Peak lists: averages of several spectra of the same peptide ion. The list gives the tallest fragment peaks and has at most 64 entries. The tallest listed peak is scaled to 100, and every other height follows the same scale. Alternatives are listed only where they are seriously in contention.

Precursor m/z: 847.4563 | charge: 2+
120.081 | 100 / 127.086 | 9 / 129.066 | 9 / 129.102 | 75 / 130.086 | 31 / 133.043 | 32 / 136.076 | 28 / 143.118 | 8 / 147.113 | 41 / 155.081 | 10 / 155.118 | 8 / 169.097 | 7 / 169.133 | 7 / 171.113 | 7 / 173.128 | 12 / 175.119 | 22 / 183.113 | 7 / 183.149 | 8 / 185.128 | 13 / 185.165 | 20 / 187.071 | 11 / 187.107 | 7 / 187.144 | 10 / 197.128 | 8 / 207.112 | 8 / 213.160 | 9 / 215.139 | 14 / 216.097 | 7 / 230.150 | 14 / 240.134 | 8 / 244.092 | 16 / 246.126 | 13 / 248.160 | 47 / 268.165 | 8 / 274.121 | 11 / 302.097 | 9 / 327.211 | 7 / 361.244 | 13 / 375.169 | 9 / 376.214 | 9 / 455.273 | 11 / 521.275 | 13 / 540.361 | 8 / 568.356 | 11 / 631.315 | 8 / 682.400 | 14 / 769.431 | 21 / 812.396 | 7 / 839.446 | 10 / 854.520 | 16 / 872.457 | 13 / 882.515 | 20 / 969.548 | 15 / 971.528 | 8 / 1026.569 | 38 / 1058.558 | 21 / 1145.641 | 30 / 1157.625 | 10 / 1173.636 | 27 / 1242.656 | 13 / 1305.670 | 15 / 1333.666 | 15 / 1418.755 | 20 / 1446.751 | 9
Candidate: RAVQLNSLSGFC[+57.0215]LTK (confidence 99%)
Modifications: carbamidomethylation on C12; Matched intensity: 69%; Backbone bonds with an ion: 12 of 14; Protein match: Adenylosuccinate synthetase (purA, P0A7D4); Residues: 318-332; Order not shown by the fragments: R1-V3
Peaks accounted for: [(147.113, "y1+"), (248.160, "y2+"), (361.244, "y3+"), (521.275, "y4+"), (812.396, "y7+"), (327.211, "b3+"), (455.273, "b4+"), (568.356, "b5+"), (682.400, "b6+"), (769.431, "b7+"), (882.515, "b8+"), (969.548, "b9+"), (1026.569, "b10+"), (1173.636, "b11+"), (1333.666, "b12+"), (1446.751, "b13+"), (129.102, "y1-H2O+"), (130.086, "y1-NH3+"), (230.150, "y2-H2O+"), (376.214, "b7-H2O++"), (540.361, "a5+"), (854.520, "a8+"), (1145.641, "a11+"), (1305.670, "a12+"), (1418.755, "a13+"), (143.118, "int(AV-CO)"), (171.113, "int(AV)"), (187.144, "int(LT-CO)"), (197.128, "int(LT-H2O)"), (215.139, "int(LT)"), (246.126, "int(C[+57.0215]L-CO)"), (274.121, "int(C[+57.0215]L)"), (375.169, "int(C[+57.0215]LT)"), (120.081, "imm(F)"), (133.043, "imm(C(cam))")]

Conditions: Sample from Escherichia coli. Fragmentation type: HCD.